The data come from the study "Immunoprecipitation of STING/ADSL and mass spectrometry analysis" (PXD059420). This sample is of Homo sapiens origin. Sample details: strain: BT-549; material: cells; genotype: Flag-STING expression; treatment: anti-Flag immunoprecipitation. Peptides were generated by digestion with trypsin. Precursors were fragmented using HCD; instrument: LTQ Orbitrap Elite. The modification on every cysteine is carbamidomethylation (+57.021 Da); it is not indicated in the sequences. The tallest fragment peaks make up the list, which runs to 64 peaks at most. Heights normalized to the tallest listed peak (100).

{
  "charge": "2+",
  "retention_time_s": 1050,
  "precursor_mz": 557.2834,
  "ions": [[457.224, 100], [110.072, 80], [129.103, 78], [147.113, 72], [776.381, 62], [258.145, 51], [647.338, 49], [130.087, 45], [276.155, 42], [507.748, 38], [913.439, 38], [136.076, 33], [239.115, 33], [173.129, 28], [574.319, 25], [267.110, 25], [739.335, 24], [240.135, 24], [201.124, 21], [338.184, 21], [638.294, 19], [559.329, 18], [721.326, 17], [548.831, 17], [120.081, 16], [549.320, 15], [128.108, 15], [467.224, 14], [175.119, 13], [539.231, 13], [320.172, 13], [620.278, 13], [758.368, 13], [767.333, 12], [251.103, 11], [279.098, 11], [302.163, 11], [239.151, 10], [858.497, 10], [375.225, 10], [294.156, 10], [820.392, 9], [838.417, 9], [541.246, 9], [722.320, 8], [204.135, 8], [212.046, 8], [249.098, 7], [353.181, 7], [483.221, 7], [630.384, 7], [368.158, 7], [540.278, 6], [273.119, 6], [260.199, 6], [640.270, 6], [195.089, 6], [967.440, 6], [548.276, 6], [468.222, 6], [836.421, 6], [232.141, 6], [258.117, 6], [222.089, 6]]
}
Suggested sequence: VTHEGNTVEK
Confidence in the match: 99%
PTMs: none; Molecular formula: C46H76N14O18; Calculated mass: 1112.5462 Da; Precursor error: +5.4 ppm; Share of listed intensity explained: 71%; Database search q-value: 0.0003; Observed mass: 1112.552 Da; Order not fixed by the main ion series: G5-N6
Peaks accounted for: 147.11 -> y1, 276.16 -> y2, 375.23 -> y3, 647.34 -> y6, 776.38 -> y7, 913.44 -> y8, 457.22 -> y8(2+), 507.75 -> y9(2+), 201.12 -> b2, 338.18 -> b3, 467.22 -> b4, 638.29 -> b6, 739.34 -> b7, 129.10 -> y1-18, 130.09 -> y1-17, 258.15 -> y2-18, 758.37 -> y7-18, 320.17 -> b3-18, 620.28 -> b6-18, 721.33 -> b7-18, 820.39 -> b8-18, 173.13 -> a2, 548.28 -> precursor-18(2+), 239.12 -> internal-TH, 249.10 -> internal-HE-18, 267.11 -> internal-HE, 273.12 -> internal-GNT, 368.16 -> internal-THE, 110.07 -> imm. H